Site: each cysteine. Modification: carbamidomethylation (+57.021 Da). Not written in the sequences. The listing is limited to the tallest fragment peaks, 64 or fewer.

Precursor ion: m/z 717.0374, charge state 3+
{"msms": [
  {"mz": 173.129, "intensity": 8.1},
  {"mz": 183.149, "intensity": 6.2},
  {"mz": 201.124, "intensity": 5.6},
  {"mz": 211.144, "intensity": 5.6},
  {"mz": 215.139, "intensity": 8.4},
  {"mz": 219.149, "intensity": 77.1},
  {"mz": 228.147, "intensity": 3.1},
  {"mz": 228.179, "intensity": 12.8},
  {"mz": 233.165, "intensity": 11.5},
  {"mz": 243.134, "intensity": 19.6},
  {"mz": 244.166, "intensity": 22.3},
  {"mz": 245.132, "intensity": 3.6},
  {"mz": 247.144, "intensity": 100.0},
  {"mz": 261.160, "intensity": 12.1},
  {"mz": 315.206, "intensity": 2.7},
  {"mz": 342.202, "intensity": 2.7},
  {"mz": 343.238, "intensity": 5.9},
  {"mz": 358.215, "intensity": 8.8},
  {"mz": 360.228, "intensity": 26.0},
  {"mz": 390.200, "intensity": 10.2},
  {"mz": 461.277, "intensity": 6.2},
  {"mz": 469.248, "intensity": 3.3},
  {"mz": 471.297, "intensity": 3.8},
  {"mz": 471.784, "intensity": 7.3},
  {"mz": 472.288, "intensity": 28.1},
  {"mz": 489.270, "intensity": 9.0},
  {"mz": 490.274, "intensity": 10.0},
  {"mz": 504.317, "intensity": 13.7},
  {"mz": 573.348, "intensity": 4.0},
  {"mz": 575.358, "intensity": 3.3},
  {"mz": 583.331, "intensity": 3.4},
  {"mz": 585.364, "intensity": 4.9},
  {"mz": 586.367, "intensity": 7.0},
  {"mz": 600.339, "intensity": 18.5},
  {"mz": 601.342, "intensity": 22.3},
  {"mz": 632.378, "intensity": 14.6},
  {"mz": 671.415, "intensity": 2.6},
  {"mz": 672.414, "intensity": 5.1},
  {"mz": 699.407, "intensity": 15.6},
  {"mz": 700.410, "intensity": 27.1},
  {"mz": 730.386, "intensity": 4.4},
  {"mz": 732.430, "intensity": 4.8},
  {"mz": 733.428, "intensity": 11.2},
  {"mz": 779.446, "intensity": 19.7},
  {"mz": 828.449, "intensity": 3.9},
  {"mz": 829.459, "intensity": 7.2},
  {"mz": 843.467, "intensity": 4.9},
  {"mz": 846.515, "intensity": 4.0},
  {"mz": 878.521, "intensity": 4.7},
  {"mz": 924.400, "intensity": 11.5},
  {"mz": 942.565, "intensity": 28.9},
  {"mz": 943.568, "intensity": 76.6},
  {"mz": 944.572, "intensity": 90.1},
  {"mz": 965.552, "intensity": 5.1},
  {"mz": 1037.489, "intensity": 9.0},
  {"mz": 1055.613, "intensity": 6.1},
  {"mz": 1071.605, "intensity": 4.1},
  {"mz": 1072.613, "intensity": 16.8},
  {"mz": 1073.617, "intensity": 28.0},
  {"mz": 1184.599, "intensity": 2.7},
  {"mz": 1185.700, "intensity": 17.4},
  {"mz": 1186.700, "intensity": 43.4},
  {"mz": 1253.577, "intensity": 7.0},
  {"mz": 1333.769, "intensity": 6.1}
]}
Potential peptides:
  TVIGDHGDEIFSVFGAPFLK 90%
Molecular formula: C101H149N23O29; Error: +0.6 ppm; Intensity explained: 10%; Backbone bonds with an ion: 9 of 19; Neutral mass: 2148.090 Da; Residues the ladder does not order: T1-V2, I3-E9, P17-K20
Peak assignments: 173.13 a2; 201.12 b2; 504.32 y4; 575.36 y5; 632.38 y6; 779.45 y7; 878.52 y8; 924.40 b9; 965.55 y9; 1037.49 b10; 1253.58 b12-H2O
Likely interfering peptide: VFLEPLFLEVPK, charge 2, m/z 715.92; its peaks: 244.17 y2; 247.14 b2; 360.23 b3; 489.27 b4; 585.36 y5; 699.41 b6; 732.43 y6; 942.57 y8; 1071.61 y9

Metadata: The analysed material came from Equus caballus. Paired proteomic comparison of seminal plasma and spermatozoa fractions obtained from the same ejaculates of adult stallions. The aim is to compare abundance-based functional specialization between the two semen compartments. Experimental condition: material: spermatozoa (semen pellet). Cleaved with trypsin. Note that the data were acquired on Q Exactive HF with HCD fragmentation.